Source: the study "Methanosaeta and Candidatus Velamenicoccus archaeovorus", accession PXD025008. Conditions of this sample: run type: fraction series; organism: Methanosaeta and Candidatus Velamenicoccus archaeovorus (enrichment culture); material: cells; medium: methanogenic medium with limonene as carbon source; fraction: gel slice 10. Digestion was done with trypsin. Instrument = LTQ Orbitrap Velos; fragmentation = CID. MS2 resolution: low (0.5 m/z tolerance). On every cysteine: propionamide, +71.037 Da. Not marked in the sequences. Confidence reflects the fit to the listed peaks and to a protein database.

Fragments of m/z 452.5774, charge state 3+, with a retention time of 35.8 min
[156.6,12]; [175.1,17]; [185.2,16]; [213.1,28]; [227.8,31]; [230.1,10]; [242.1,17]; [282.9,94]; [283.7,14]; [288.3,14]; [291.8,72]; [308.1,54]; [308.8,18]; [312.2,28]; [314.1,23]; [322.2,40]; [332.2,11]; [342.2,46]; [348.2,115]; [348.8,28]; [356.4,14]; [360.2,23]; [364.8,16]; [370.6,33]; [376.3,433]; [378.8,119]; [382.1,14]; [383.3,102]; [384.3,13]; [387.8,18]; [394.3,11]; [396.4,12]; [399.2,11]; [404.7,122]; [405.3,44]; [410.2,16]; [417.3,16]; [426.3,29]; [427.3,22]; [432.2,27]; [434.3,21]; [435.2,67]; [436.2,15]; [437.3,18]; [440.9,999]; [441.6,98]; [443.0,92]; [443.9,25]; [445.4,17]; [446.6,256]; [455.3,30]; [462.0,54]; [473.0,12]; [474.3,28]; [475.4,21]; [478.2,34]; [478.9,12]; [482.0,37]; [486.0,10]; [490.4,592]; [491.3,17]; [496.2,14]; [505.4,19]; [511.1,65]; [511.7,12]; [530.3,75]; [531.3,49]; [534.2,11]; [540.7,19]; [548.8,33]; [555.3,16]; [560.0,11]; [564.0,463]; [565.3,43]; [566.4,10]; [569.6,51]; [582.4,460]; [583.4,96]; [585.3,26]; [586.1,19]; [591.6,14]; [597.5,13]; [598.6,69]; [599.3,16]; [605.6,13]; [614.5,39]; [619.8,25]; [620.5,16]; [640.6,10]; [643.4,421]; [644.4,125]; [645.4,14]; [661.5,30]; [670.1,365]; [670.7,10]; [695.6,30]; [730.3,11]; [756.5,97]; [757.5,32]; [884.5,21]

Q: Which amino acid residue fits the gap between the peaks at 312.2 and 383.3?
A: The observed gap, 71.1, agrees with the residue mass of alanine (A), 71.0.

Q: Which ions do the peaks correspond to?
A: y2 = 312.2 | y3 = 383.3 | y5 = 582.4 | y6^2 = 348.2 | y7^2 = 404.7 | y8^2 = 462.0 | y9^2 = 490.4 | y10^2 = 564.0 | y10^3 = 376.3 | y11^2 = 614.5 | b4 = 434.3 | b6 = 661.5 | y5-NH3 = 565.3 | b2-NH3 = 213.1 | b3-NH3 = 360.2 | b5-H2O = 530.3 | b6-H2O = 643.4 | b7-H2O = 756.5 | b7-H2O^2 = 378.8 | b8-H2O^2 = 443.0 | precursor-H2O^3 = 446.6 | y3 isotope = 384.3 | y5-NH3 isotope = 566.4 | y5 isotope = 583.4 | b6-H2O isotope = 644.4 | b7-H2O isotope = 757.5

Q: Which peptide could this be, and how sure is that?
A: QTFGNIIQAAHR (near certain, 99%)

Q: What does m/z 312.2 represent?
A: m/z 312.2 corresponds to y2, i.e. the last 2 residues (HR), charge 1+.

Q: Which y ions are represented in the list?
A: y2, y3, y5, y6, y7, y8, y9, y10 and y11.

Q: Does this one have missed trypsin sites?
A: Zero.

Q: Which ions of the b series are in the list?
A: b4 and b6.